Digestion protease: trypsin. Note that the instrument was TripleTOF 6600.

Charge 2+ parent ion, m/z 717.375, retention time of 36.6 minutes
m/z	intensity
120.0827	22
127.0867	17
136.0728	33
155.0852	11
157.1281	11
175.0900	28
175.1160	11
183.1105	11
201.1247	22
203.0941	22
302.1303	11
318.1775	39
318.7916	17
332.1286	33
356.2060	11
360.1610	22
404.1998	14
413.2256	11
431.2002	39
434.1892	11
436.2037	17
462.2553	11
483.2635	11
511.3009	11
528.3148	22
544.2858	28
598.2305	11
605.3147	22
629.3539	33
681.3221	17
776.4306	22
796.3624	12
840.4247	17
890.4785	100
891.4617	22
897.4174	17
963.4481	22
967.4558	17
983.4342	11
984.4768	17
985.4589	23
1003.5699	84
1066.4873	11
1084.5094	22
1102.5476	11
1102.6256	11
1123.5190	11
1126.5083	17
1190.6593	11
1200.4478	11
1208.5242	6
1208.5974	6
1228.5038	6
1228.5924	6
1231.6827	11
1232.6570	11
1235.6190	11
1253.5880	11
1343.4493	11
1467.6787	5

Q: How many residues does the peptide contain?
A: Number of residues: 13.

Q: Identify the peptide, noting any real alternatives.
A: AMEVLNFTPLNGK (confidence 99%)

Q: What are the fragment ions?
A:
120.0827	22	imm(F)
127.0867	17	?
136.0728	33	?
155.0852	11	?
157.1281	11	?
175.0900	28	a2
175.1160	11	?
183.1105	11	?
201.1247	22	?
203.0941	22	?
302.1303	11	?
318.1775	39	y3
318.7916	17	?
332.1286	33	b3
356.2060	11	?
360.1610	22	int MEV
404.1998	14	?
413.2256	11	?
431.2002	39	b4
434.1892	11	?
436.2037	17	?
462.2553	11	?
483.2635	11	?
511.3009	11	?
528.3148	22	y5
544.2858	28	b5
598.2305	11	?
605.3147	22	?
629.3539	33	y6
681.3221	17	?
776.4306	22	y7
796.3624	12	?
840.4247	17	?
890.4785	100	y8
891.4617	22	?
897.4174	17	?
963.4481	22	?
967.4558	17	?
983.4342	11	?
984.4768	17	?
985.4589	23	?
1003.5699	84	y9
1066.4873	11	?
1084.5094	22	?
1102.5476	11	?
1102.6256	11	y10
1123.5190	11	?
1126.5083	17	?
1190.6593	11	?
1200.4478	11	?
1208.5242	6	?
1208.5974	6	?
1228.5038	6	?
1228.5924	6	?
1231.6827	11	y11
1232.6570	11	?
1235.6190	11	?
1253.5880	11	?
1343.4493	11	?
1467.6787	5	?